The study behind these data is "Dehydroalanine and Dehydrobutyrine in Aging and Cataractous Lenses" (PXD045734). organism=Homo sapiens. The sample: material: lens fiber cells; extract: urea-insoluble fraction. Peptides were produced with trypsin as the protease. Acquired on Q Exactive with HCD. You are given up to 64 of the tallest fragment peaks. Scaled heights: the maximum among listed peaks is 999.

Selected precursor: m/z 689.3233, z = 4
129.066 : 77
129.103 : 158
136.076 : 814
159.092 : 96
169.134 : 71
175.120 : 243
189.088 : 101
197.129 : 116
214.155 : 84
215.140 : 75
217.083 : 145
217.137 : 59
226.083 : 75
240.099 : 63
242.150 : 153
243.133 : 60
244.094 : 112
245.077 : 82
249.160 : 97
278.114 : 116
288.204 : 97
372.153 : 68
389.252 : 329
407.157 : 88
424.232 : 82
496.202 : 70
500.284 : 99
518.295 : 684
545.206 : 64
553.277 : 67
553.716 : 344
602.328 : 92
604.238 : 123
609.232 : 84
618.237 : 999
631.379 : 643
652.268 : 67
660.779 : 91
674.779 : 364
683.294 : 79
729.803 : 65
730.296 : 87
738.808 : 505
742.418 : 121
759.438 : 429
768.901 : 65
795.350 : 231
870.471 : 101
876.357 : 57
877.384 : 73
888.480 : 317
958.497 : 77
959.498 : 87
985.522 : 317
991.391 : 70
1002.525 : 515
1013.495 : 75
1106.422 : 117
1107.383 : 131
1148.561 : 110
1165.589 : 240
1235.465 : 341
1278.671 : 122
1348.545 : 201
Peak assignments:
ion	m/z
y1 +R	175.120
y2 +L	288.204
y3 +T	389.252
y4 +E	518.295
y5 +I	631.379
y6 +Q	759.438
y7 +E	888.480
y8 +N	1002.525
y9 +Y	1165.589
y10 +L	1278.671
b4	424.232
b5 +E	553.277
b8 +C[+57.0215]YD	991.391
b8++	496.202
b9 +D	1106.422
b9++	553.716
b10 +E	1235.465
b10++	618.237
b11 +I	1348.545
b11++	674.779
b12++ +Q	738.808
b13++ +L	795.350
y4-H2O	500.284
y7-H2O	870.471
y9-NH3	1148.561
b9-NH3++	545.206
b10-H2O++	609.232
b12-H2O++	729.803
b12-NH3++	730.296
int(TL-H2O)	197.129
int(IQ-CO)	214.155
int(TL)	215.140
int(DE-CO)	217.083
int(NE-H2O)	226.083
int(IQ)	242.150
int(EI)	243.133
int(NE)	244.094
int(DE)	245.077
int(YN)	278.114
int(NEQ)	372.153
int(YNE)	407.157
imm. Y	136.076
Likeliest peptide: KSAHEC[+57.0215]YDDEIQLYNEQIETLR [near certain, 99%]
Formula: C117H180N32O43S; Theoretical neutral mass: 2753.2603 Da; Bond coverage: 16 of 21; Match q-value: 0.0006; Species: Homo sapiens; Termini: one end was not made by the enzyme; Residues whose order the peaks leave open: K1-H4, C6-D8